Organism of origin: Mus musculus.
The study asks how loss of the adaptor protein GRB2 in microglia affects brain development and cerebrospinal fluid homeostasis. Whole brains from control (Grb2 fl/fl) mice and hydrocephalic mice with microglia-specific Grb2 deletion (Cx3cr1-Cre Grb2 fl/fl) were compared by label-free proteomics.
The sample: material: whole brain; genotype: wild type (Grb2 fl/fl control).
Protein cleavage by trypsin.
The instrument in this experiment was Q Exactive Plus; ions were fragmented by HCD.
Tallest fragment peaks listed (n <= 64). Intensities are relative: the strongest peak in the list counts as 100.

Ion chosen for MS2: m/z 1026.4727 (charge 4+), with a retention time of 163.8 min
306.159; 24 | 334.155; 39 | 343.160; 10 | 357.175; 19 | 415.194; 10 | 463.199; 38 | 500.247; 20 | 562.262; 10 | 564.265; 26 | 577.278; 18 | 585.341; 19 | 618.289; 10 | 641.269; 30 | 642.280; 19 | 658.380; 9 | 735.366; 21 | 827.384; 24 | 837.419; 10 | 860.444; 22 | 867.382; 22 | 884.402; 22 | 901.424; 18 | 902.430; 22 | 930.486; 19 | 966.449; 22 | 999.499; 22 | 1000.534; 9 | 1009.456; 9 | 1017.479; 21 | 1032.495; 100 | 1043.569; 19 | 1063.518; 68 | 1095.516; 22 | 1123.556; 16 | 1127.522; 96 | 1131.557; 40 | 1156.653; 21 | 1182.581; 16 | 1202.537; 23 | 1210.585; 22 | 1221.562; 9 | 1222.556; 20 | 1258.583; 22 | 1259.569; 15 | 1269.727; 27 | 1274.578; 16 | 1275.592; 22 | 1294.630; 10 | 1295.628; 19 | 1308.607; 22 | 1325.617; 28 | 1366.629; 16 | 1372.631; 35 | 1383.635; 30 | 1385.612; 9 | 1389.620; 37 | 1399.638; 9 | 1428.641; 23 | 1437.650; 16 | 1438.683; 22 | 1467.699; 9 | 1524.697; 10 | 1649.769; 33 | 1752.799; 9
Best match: SLGQNPTEAELQGM(+15.99)VNEIDKDGNGTVDFPEFLTM(+15.99)MSR - long shot; or SLGQNPTEAELQGM(+15.99)VNEIDKDGNGTVDFPEFLTMM(+15.99)SR - long shot
Measured neutral mass: 4101.862 Da
Assigned peaks, taking the likeliest candidate: {"y5": 641.269, "y7": 901.424, "y9": 1127.522, "y9^2": 564.265, "y10": 1274.578, "y11": 1389.620, "b5": 500.247, "b8": 827.384, "b13": 1325.617, "y5-CH4SO": 577.278, "y7-NH3": 884.402, "y9-CH4SO": 1063.518, "y10-CH4SO": 1210.585, "b10-H2O": 1009.456, "b13-NH3": 1308.607, "VNE internal": 343.160, "NEI internal": 357.175, "KDGN internal": 415.194, "y10 M+1": 1275.592}
Another precursor seems to contribute: FWEVISDEHGIDPSGNYVGDSDLQLER, 3+, precursor 1026.47. Ions: b2 334.155, b3 463.199, b4 562.262, y7 860.444, y9 1032.495, y10 1131.557, y11 1294.630, b12 1428.641, y15 1649.769